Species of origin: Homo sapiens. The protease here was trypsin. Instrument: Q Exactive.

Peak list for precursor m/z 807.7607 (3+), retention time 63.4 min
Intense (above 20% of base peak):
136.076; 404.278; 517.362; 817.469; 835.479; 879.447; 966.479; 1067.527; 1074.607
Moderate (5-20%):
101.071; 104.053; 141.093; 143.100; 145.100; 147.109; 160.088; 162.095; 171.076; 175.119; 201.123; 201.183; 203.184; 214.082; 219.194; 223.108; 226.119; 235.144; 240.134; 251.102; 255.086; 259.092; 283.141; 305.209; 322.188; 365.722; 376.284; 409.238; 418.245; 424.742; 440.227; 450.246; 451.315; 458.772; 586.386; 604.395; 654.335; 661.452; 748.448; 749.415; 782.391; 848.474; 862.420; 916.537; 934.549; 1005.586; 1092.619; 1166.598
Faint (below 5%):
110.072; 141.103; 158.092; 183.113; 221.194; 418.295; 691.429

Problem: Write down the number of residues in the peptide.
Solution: Residue count: 20.

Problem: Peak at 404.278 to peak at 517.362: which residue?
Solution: The peaks are 113.084 apart, matching leucine or isoleucine (L/I) with residue mass 113.084.

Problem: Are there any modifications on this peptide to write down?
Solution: Yes. To report: an iTRAQ 8-plex tag on the N-terminus.

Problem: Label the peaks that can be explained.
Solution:
- immonium Q, 101.071
- immonium Y, 136.076
- y1-17, 158.092
- y1, 175.119
- internal IS-18, 183.113
- internal IS, 201.123
- internal SY-28, 223.108
- internal PQ, 226.119
- internal SY, 251.102
- internal PQG, 283.141
- y2, 322.188
- a1, 376.284
- b1, 404.278
- y7^2, 440.227
- y3, 450.246
- b2, 517.362
- b3-18, 586.386
- b3, 604.395
- y5, 654.335
- b4, 691.429
- b5, 748.448
- y6, 782.391
- b6-18, 817.469
- b6, 835.479
- y7-17, 862.420
- y7, 879.447
- b7-18, 916.537
- b7, 934.549
- y8, 966.479
- b8, 1005.586
- y9, 1067.527
- b9-18, 1074.607
- b9, 1092.619
- y10, 1166.598

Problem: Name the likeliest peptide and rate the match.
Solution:
#1 [+304.2054]-VISSGSVASYVTSPQGFQFR: confident

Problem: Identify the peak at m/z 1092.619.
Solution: Identity of m/z 1092.619: b9 - the first 9 residues (VISSGSVAS), charge 1+.

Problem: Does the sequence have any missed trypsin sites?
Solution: It has none.